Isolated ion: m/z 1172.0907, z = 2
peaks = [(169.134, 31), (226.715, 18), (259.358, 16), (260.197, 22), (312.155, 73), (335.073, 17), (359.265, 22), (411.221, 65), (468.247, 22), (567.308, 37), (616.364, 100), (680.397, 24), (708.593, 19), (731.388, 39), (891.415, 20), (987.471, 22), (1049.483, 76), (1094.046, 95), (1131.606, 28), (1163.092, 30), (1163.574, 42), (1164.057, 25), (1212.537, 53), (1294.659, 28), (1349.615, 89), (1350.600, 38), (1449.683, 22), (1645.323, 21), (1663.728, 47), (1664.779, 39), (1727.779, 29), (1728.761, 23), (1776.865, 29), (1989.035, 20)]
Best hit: GVPVDVINTVHYGTC(cam)N(deam)GAEVLK
Confidence in the match: high
Next best: none found
Monoisotopic mass: 2342.1576 Da; Intensity explained: 74%; Cleavages seen: 12 of 21; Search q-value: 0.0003; Source protein: PTS system lichenan-specific transporter subunit IIB (BATR1942_17250, A0ABN3ZEJ8); Residues: 72-93; Taxon: Bacillus atrophaeus; Measured neutral mass: 2342.167 Da
Fragment assignments: 260.197 is y2, 312.155 is internal PVD, 359.265 is y3, 411.221 is internal VPVD, 468.247 is b5, 567.308 is b6, 616.364 is y6, 680.397 is b7, 731.388 is y7, 891.415 is y8, 987.471 is y18-NH3++, 1049.483 is y10, 1094.046 is y20++, 1131.606 is b11, 1163.092 is precursor-H2O++, 1163.574 is precursor-NH3++, 1212.537 is y11, 1294.659 is b12, 1349.615 is y12, 1727.779 is b16, 1776.865 is y16

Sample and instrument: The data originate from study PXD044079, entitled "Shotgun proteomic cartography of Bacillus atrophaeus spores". The sample analysed here came from Bacillus atrophaeus ATCC 9372. Recorded for this sample: strain: ATCC 9372; material: spores; extract: SDS-PAGE single band, trypsin digest. The proteins had been digested by trypsin. Measurements were performed with Q Exactive HF as the instrument.